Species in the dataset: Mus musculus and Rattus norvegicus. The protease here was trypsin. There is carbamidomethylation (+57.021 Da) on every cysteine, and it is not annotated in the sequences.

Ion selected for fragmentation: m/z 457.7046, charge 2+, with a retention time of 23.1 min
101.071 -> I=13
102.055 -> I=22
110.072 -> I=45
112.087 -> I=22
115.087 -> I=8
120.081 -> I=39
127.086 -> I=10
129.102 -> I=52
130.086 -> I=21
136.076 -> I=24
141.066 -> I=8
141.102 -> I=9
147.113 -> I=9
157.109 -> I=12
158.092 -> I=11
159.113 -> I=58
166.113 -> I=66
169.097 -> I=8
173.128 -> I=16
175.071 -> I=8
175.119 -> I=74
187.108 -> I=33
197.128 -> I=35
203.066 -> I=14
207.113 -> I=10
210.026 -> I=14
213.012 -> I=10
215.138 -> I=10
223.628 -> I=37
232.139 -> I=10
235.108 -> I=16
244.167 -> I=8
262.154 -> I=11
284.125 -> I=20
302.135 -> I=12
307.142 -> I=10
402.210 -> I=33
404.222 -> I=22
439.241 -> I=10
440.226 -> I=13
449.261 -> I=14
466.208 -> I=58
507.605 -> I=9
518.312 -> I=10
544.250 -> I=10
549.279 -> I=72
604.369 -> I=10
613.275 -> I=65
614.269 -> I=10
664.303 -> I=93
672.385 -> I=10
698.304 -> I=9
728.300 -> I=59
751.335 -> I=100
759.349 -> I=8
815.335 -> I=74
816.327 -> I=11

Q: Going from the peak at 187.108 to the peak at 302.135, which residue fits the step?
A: The gap is 115.027, which matches aspartate (D), residue mass 115.027.

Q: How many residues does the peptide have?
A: Residue count: 8.

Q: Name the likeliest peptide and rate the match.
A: VSDFGM[Oxidation]SR
Probability: 99%

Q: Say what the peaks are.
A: {"751.335": "y7-CH4SO", "664.303": "y6-CH4SO", "815.335": "y7", "175.119": "y1", "549.279": "y5-CH4SO", "613.275": "y5", "728.300": "y6", "466.208": "y4", "159.113": "a2", "120.081": "imm(F)", "402.210": "y4-CH4SO", "187.108": "b2", "112.087": "imm(R-NH3)", "284.125": "b3-H2O", "302.135": "b3", "157.109": "y1-H2O", "158.092": "y1-NH3", "262.154": "y2", "307.142": "y5++", "169.097": "b2-H2O"}

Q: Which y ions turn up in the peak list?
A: y1, y2, y4, y5, y6 and y7.

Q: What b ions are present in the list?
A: b2 and b3.

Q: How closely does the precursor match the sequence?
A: Referenced to the computed m/z of 457.7055, the error is -1.9 ppm.

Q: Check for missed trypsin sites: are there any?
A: No, none.